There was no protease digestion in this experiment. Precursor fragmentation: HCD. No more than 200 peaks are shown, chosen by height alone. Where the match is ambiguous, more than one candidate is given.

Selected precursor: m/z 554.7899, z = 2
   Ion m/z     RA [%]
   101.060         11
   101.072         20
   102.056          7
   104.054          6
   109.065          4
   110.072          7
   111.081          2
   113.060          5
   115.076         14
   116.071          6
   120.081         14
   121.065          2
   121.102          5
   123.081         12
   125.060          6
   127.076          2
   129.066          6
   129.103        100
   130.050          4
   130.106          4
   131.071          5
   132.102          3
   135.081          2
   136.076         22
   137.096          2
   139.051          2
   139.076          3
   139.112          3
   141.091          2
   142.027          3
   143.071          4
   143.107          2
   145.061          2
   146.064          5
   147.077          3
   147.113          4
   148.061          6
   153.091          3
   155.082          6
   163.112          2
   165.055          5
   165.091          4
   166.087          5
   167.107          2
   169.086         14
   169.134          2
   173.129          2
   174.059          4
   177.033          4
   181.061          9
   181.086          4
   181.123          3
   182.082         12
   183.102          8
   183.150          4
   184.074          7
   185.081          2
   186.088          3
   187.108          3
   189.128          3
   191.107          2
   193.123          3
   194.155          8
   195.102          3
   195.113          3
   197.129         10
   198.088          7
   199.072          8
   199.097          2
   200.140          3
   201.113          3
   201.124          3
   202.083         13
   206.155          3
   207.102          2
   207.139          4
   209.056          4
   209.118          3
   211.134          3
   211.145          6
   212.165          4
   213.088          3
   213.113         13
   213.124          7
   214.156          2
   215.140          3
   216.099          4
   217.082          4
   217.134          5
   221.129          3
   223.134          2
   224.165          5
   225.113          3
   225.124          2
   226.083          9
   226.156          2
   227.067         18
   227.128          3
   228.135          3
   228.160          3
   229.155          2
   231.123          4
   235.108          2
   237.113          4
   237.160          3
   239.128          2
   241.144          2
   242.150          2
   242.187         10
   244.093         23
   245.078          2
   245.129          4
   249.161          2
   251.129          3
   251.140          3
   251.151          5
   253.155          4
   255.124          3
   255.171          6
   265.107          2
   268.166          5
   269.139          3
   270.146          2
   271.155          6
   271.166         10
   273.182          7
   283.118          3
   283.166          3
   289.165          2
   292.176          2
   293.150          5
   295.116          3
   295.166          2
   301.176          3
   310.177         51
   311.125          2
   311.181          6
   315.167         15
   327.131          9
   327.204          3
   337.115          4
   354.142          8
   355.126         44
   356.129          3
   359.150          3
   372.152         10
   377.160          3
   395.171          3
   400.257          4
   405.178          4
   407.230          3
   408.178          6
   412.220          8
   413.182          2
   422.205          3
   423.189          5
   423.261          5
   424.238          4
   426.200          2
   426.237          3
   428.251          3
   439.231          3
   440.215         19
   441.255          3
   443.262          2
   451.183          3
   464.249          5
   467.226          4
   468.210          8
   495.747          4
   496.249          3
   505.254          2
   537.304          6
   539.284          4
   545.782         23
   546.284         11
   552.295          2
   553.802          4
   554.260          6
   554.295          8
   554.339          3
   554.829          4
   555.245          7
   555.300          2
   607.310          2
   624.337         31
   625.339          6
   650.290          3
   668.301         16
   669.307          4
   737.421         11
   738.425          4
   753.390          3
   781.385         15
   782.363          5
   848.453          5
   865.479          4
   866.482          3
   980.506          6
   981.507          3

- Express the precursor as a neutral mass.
  Take the m/z, subtract 1.00728, multiply what remains by 2, and you get 1107.565 Da.

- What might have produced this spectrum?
  1) QDQISNIKY (99%)

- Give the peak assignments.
  - y1, 182.082
- y2, 310.177
- y3, 423.261
- y4, 537.304
- y5, 624.337
- y6, 737.421
- y7, 865.479
- y8, 980.506
- b2, 244.093
- b3, 372.152
- b8 2+, 464.249
- y2-NH3, 293.150
- y5-NH3, 607.310
- y7-NH3, 848.453
- y7-H2O 2+, 424.238
- b2-H2O, 226.083
- b2-NH3, 227.067
- b3-H2O, 354.142
- b3-NH3, 355.126
- b4-H2O, 467.226
- b4-NH3, 468.210
- b6-H2O, 668.301
- b7-H2O, 781.385
- b7-NH3, 782.363
- a1, 101.072
- a2, 216.099
- parent-H2O 2+, 545.782
- int ISN, 315.167
- int ISNI, 428.251
- int SNIK, 443.262
- imm(Y), 136.076
- y2 isotope, 311.181
- b3-NH3 isotope, 356.129
- parent-H2O 2+ isotope, 546.284
- y5 isotope, 625.339
- b6-H2O isotope, 669.307
- y6 isotope, 738.425
- y7 isotope, 866.482
- y8 isotope, 981.507

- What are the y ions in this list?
  y1, y2, y3, y4, y5, y6, y7 and y8.

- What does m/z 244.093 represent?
  The identity of the m/z 244.093 peak is b2: the first 2 residues (QD), charge 1+.

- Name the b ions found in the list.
  b2, b3 and b8.

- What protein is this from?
  LIM and SH3 domain protein 1 (Lasp1, Q61792), residues 114 to 122.